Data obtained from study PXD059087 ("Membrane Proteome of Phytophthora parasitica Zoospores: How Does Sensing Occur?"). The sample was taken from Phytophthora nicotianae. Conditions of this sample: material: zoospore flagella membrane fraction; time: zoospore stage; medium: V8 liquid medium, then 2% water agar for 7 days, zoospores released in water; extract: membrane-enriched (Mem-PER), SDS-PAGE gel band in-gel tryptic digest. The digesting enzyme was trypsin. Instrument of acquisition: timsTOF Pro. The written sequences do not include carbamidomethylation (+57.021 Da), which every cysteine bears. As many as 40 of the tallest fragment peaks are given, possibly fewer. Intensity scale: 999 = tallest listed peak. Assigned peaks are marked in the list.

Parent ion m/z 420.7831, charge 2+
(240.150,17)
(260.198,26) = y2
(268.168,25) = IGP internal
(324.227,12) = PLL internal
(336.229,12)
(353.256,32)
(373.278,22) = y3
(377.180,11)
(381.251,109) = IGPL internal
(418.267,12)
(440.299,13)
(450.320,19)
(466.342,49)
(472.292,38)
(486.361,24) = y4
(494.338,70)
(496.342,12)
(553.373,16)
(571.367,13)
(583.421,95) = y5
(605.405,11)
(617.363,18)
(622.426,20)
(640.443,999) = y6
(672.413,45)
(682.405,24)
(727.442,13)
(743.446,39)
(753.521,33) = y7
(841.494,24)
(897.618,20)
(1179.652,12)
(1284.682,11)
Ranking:
- SIGPLLIK | 99%
PTMs: none | Precursor mass error: +4.3 ppm | Intensity explained: 71% | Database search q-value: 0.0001 | Stretches of unproven order: I7-K8